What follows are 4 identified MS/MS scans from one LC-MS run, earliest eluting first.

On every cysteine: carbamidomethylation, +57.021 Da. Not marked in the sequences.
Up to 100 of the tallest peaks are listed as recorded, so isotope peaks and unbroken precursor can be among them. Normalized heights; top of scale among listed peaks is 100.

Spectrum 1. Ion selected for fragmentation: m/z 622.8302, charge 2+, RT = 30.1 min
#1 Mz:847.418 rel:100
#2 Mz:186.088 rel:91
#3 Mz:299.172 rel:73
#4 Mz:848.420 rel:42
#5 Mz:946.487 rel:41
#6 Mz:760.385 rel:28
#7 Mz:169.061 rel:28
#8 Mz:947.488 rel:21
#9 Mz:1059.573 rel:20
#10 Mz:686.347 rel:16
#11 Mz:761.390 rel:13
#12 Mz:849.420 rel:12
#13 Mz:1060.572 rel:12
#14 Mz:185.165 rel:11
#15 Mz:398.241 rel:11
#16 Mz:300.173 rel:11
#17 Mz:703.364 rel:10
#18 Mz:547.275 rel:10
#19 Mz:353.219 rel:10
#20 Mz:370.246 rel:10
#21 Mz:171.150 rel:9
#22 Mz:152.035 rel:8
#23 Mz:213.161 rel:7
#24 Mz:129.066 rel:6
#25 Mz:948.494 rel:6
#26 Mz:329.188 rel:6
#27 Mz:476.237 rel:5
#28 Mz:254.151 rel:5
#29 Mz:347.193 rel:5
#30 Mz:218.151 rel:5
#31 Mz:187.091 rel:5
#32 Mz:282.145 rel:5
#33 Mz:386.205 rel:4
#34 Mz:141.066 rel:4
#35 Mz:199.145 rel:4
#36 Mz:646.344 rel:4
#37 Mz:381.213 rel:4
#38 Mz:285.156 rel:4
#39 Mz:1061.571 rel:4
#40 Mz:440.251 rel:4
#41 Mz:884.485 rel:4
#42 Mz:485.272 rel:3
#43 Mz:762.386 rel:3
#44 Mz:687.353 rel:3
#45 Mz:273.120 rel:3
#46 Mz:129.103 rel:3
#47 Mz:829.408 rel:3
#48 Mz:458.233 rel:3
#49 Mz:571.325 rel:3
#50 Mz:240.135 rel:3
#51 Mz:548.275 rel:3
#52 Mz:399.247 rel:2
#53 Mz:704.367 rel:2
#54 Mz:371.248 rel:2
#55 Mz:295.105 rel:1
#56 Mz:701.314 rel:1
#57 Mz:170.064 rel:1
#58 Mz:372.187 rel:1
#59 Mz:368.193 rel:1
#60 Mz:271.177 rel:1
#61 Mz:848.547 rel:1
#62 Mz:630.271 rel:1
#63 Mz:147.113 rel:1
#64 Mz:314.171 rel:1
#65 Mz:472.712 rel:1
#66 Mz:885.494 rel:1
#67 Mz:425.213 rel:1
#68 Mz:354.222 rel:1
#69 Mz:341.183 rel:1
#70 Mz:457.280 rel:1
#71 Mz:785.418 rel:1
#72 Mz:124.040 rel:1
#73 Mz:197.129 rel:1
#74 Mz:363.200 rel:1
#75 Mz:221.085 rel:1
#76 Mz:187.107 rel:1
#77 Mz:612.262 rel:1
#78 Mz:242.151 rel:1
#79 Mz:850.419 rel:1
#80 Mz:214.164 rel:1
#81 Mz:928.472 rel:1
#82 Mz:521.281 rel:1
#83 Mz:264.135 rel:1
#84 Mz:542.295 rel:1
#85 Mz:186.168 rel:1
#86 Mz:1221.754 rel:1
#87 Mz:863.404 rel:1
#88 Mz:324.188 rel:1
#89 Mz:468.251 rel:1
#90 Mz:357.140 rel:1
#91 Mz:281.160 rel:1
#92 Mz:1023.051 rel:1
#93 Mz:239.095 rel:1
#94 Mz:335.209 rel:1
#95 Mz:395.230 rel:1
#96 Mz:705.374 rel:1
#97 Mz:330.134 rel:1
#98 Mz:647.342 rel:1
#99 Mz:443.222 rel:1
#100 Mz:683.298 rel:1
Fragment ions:
- y9, 847.418
- b2, 186.088
- b3, 299.172
- y9 M+1, 848.420
- y10, 946.487
- y8, 760.385
- b2-NH3, 169.061
- y10 M+1, 947.488
- y11, 1059.573
- y8 M+1, 761.390
- y9 M+2, 849.420
- y11 M+1, 1060.572
- internal LV-CO, 185.165
- b4, 398.241
- b3 M+1, 300.173
- y7, 703.364
- y5, 547.275
- a4, 370.246
- internal LV, 213.161
- y10 M+2, 948.494
- y4, 476.237
- y3, 347.193
- y2, 218.151
- b2 M+1, 187.091
- b3-NH3, 282.145
- y6, 646.344
- b4-NH3, 381.213
- internal GGVA, 285.156
- y11 M+2, 1061.571
- b5, 485.272
- y8 M+2, 762.386
- y1-H2O, 129.103
- y9-H2O, 829.408
- y5 M+1, 548.275
- b4 M+1, 399.247
- y7 M+1, 704.367
- a4 M+1, 371.248
- b2-NH3 M+1, 170.064
- y8-NH3++, 372.187
- a3, 271.177
- y1, 147.113
- a5, 457.280
- internal VS, 187.107
- internal QL, 242.151
- y9 M+3, 850.419
- internal LV M+1, 214.164
- y10-H2O, 928.472
- y11-H2O++, 521.281
- b6, 542.295
- internal LV-CO M+1, 186.168
- b5-NH3, 468.251
- b3-H2O, 281.160
- y7 M+2, 705.374
- y6 M+1, 647.342
Sequence: GQLVSGGVAEEAK (confidence 0.99)

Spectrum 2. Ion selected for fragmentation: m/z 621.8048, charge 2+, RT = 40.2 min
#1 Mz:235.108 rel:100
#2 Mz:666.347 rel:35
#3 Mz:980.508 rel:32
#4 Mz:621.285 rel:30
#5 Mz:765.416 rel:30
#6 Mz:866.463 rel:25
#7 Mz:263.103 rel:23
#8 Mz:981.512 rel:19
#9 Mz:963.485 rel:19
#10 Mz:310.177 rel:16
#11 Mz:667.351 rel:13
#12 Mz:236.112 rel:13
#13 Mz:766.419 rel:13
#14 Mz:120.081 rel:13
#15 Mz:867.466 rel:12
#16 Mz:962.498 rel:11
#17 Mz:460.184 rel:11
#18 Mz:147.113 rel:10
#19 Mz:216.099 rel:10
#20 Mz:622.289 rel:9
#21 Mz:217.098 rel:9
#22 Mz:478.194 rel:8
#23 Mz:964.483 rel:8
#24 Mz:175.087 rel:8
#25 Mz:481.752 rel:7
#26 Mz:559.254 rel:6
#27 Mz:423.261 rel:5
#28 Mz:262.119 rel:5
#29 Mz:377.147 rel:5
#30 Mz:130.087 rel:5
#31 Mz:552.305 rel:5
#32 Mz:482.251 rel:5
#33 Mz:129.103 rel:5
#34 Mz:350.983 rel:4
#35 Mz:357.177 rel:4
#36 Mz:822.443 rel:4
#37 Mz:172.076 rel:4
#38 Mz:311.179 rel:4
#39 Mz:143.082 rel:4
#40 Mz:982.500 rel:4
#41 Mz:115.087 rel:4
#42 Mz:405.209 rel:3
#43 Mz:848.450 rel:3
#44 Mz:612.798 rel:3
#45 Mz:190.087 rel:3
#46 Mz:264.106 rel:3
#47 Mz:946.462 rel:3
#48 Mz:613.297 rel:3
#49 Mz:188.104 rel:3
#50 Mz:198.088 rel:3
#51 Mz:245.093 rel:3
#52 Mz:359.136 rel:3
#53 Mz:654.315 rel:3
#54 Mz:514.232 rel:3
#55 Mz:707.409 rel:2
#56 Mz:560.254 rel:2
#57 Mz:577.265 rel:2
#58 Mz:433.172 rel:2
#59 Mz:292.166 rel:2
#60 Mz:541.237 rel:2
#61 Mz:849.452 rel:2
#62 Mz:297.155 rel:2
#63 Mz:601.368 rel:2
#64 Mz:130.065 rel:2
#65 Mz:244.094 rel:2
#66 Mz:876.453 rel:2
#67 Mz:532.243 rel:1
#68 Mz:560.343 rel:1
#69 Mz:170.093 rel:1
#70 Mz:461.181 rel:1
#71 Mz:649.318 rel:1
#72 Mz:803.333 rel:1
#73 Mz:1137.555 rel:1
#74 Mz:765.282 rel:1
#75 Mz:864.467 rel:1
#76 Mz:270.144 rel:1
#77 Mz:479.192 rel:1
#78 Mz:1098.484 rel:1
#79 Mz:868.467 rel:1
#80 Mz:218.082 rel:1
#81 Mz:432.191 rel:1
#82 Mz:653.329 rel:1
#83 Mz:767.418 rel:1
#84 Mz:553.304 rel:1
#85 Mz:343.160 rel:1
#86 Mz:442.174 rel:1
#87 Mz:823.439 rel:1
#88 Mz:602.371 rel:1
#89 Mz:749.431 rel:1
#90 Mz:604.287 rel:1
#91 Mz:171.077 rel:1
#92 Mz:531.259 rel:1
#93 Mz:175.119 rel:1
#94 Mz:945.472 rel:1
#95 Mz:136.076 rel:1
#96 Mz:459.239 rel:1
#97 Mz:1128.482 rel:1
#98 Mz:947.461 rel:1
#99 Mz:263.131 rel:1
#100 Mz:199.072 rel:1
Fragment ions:
- a2, 235.108
- y5, 666.347
- y8, 980.508
- y6, 765.416
- y7, 866.463
- b2, 263.103
- y8 M+1, 981.512
- y8-NH3, 963.485
- y2, 310.177
- y5 M+1, 667.351
- a2 M+1, 236.112
- y6 M+1, 766.419
- imm. F, 120.081
- y7 M+1, 867.466
- y8-H2O, 962.498
- b4-H2O, 460.184
- y1, 147.113
- internal NT, 216.099
- b4, 478.194
- y8-NH3 M+1, 964.483
- y8-H2O++, 481.752
- b5-H2O, 559.254
- y3, 423.261
- internal FN, 262.119
- b3, 377.147
- y1-NH3, 130.087
- y4, 552.305
- y8-H2O++ M+1, 482.251
- y1-H2O, 129.103
- internal NEI, 357.177
- y2 M+1, 311.179
- y7-H2O, 848.450
- prec-H2O++, 612.798
- b2 M+1, 264.106
- prec-H2O++ M+1, 613.297
- internal NT-CO, 188.104
- internal NT-H2O, 198.088
- b2-H2O, 245.093
- b3-H2O, 359.136
- b5-H2O M+1, 560.254
- b5, 577.265
- y2-H2O, 292.166
- y7-H2O M+1, 849.452
- internal NE, 244.094
- y5-NH3, 649.318
- y7 M+2, 868.467
- y6 M+2, 767.418
- y4 M+1, 553.304
- internal VNE, 343.160
- imm. Y, 136.076
Sequence: DFNTVNEIYK (confidence 0.99)

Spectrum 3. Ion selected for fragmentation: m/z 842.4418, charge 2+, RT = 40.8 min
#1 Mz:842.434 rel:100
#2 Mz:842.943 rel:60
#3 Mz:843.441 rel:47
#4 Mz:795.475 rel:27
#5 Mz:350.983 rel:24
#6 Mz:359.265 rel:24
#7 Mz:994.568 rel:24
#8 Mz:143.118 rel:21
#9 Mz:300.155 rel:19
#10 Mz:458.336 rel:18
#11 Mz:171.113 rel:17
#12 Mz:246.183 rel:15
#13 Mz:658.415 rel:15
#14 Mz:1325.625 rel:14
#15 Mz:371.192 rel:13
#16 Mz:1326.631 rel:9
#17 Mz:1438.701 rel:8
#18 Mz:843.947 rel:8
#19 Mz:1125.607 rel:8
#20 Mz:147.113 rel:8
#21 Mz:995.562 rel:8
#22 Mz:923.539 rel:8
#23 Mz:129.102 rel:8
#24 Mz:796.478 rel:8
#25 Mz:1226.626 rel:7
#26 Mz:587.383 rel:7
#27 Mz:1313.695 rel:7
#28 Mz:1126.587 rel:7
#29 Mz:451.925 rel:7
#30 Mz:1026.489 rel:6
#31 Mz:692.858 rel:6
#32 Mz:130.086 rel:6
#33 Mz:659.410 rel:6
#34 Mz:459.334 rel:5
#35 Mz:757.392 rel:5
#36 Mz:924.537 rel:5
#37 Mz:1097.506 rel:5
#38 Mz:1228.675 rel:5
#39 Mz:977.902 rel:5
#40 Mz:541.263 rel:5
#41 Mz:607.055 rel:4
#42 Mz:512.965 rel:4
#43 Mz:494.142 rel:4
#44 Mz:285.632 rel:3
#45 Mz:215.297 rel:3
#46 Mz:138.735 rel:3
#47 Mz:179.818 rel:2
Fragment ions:
- y7, 795.475
- y3, 359.265
- y9, 994.568
- a2, 143.118
- b3, 300.155
- y4, 458.336
- b2, 171.113
- y2, 246.183
- y6, 658.415
- b13, 1325.625
- b4, 371.192
- b13 M+1, 1326.631
- b14, 1438.701
- y10, 1125.607
- y1, 147.113
- y8, 923.539
- y1-H2O, 129.102
- y7 M+1, 796.478
- y5, 587.383
- y12, 1313.695
- b10, 1026.489
- y13++, 692.858
- y1-NH3, 130.086
- y14++, 757.392
- y8 M+1, 924.537
- b11, 1097.506
- b6-H2O, 541.263
Sequence: AVEASTMAQHAEVLVK (confidence 0.99)

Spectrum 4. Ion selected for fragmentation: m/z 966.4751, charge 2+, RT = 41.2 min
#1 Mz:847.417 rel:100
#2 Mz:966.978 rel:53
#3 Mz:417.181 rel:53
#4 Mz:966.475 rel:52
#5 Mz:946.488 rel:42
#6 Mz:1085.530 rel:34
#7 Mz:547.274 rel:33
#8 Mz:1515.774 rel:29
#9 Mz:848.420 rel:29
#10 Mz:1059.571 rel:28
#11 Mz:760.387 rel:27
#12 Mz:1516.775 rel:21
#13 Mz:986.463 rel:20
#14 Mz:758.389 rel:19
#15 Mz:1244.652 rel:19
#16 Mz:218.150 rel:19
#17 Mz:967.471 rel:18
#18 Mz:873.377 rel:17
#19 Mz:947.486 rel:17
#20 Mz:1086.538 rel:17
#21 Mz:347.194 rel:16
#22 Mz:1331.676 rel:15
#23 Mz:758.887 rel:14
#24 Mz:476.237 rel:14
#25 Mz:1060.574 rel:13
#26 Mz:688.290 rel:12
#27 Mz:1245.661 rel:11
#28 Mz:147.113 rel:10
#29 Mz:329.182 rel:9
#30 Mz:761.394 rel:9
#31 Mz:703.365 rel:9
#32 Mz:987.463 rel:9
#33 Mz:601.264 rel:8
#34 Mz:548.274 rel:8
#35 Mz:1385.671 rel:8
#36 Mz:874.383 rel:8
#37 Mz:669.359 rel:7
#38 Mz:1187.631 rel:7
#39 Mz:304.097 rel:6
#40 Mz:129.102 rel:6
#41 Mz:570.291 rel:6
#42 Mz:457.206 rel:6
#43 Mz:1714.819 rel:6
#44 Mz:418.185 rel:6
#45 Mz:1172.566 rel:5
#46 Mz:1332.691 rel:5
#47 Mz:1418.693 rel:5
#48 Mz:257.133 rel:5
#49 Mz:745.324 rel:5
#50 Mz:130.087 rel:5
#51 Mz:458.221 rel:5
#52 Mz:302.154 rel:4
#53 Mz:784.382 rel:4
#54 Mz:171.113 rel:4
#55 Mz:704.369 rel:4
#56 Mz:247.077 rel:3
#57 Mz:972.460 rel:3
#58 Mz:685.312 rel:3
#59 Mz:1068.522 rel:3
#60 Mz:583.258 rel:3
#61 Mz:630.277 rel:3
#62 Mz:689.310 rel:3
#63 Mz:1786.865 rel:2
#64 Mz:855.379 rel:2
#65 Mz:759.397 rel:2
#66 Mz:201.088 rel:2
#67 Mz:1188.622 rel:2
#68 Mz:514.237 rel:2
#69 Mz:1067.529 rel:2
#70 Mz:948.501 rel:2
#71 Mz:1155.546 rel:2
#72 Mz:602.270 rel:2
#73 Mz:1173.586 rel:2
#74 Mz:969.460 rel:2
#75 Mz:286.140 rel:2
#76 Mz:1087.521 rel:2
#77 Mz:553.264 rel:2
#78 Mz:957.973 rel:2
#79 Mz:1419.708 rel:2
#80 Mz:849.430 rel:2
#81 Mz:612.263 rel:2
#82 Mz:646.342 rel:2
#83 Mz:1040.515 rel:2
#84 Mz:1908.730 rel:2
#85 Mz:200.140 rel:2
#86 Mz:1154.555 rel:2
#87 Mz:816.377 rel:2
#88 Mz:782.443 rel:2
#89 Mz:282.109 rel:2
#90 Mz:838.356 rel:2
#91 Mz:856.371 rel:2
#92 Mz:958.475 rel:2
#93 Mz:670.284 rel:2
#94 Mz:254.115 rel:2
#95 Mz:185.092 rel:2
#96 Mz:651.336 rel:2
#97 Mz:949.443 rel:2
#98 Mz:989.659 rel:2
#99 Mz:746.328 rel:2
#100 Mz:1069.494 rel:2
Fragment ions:
- y9, 847.417
- prec++ M+1, 966.978
- b4, 417.181
- prec++, 966.475
- y10, 946.488
- b11, 1085.530
- y5, 547.274
- y16, 1515.774
- y9 M+1, 848.420
- y11, 1059.571
- y8, 760.387
- y16 M+1, 1516.775
- b10, 986.463
- y16++, 758.389
- y13, 1244.652
- y2, 218.150
- prec++ M+2, 967.471
- b9, 873.377
- y10 M+1, 947.486
- b11 M+1, 1086.538
- y3, 347.194
- y14, 1331.676
- y16++ M+1, 758.887
- y4, 476.237
- y11 M+1, 1060.574
- y13 M+1, 1245.661
- y1, 147.113
- y3-H2O, 329.182
- y8 M+1, 761.394
- y7, 703.365
- b10 M+1, 987.463
- b6, 601.264
- y5 M+1, 548.274
- b15, 1385.671
- b9 M+1, 874.383
- y12, 1187.631
- internal GMD, 304.097
- y1-H2O, 129.102
- internal PSSGQL, 570.291
- internal PSSGQ, 457.206
- b4 M+1, 418.185
- b12, 1172.566
- b8, 745.324
- y1-NH3, 130.087
- y4-H2O, 458.221
- b3, 302.154
- b2, 171.113
- y7 M+1, 704.369
- internal MD, 247.077
- b6-H2O, 583.258
- internal AE, 201.088
- b5, 514.237
- b11-H2O, 1067.529
- b12-NH3, 1155.546
- b6 M+1, 602.270
- y9 M+2, 849.430
- y6, 646.342
- y2-H2O, 200.140
- b12-H2O, 1154.555
- a10, 958.475
- b7-H2O, 670.284
- internal PS, 185.092
- b8 M+1, 746.328
Sequence: IGMDPSSGQLVSGGVAEEAK (confidence 0.99)

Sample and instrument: The sample was sourced from Homo sapiens. Fragment ions were generated by HCD.